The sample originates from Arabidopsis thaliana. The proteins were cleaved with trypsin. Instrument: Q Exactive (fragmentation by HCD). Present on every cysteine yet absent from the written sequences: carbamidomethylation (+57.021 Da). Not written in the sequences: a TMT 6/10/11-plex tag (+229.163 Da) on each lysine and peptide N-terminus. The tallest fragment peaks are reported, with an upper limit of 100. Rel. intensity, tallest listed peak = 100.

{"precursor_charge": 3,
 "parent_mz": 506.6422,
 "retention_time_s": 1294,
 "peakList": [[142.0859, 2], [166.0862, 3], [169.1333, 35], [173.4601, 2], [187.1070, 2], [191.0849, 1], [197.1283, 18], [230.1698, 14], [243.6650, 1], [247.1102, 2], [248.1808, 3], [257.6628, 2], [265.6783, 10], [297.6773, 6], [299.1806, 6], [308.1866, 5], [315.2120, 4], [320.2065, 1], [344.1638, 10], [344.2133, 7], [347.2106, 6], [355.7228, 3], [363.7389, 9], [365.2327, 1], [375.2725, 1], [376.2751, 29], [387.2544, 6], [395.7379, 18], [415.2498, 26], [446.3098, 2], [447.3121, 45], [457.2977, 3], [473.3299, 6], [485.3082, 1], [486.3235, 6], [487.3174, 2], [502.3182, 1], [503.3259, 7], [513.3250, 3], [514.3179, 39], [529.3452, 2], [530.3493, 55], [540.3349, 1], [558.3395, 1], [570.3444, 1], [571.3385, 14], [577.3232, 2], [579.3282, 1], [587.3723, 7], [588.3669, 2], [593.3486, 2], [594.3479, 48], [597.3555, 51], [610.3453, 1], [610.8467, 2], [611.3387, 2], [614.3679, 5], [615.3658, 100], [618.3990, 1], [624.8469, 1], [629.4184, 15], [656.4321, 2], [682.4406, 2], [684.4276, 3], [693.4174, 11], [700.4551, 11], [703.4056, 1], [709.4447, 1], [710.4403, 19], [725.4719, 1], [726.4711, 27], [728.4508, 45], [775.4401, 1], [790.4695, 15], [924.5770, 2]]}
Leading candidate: NAVTIPVM[Oxidation]AK, 99%
Share of listed intensity explained: 87% | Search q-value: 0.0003 | Order taken from the database: none
Fragment annotation:
ion	m/z
b4	615.37
y3-64	530.35
b4-18	597.36
y3	594.35
b5	728.45
y2	447.31
b3	514.32
internal-PV-28	169.13
y1	376.28
y5-64	726.47
b2	415.25
b5-18	710.44
y5(2+)	395.74
internal-PV	197.13
y5	790.47
y4-64	629.42
tag ion	230.17
y4	693.42
a5	700.46
y3-64(2+)	265.68
internal-PVM[Oxidation]	344.16
y5-64(2+)	363.74
b1	344.21
a4	587.37
y4(2+)	347.21
a3	486.32
y3(2+)	297.68
a2	387.25
y4-64(2+)	315.21
y3-17	577.32
b7	924.58
internal-VM[Oxidation]	247.11
prec-64(3+)	485.31